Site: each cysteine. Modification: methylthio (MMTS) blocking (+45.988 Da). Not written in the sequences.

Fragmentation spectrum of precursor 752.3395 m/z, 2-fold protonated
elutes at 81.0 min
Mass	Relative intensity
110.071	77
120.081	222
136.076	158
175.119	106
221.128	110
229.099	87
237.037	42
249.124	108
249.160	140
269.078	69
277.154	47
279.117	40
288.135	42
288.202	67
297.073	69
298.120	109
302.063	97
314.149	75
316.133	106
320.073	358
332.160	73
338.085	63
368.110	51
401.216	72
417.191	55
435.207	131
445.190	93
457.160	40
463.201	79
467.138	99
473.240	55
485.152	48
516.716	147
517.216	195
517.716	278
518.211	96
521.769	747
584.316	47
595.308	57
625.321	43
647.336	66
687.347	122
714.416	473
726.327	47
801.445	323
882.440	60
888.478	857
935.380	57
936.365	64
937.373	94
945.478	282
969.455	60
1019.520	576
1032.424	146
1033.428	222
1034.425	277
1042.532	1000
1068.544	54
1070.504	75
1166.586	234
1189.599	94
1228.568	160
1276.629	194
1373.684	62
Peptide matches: {"CSTFMSSPVTELR": 0.99}
Modified residues: only the fixed ones
Molecular formula: C62H102N16O21S3
Error: +5.1 ppm
Matched intensity: 35%
Bonds covered: 8 of 12
Protein match: Oxygen-dependent coproporphyrinogen-III oxidase, mitochondrial (Cpox, Q3B7D0)
Measured neutral mass: 1502.664 Da
Peak assignments: 120.081 = F immonium; 175.119 = y(1); 237.037 = b(2); 288.202 = y(2); 320.073 = b(3)-H2O; 338.085 = b(3); 457.160 = a(4); 467.138 = b(4)-H2O; 485.152 = b(4); 625.321 = y(11)-H2O 2+; 714.416 = y(6); 801.445 = y(7); 888.478 = y(8); 1019.520 = y(9); 1166.586 = y(10)
Likely also present: MPSFPPNYGLPER (2+, m/z 752.87): 229.099 = b(2); 316.133 = b(3); 401.216 = y(3); 463.201 = b(4); 945.478 = y(8); 1042.532 = y(9); 1189.599 = y(10); 1276.629 = y(11); 1373.684 = y(12)

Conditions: The sample was taken from Rattus norvegicus. Conditions of this sample: strain: BXH6 recombinant inbred; material: liver; genotype: Tuft1 nonsense mutant. The protein sample was treated with trypsin for digestion. Setup: Orbitrap Exploris 480, HCD.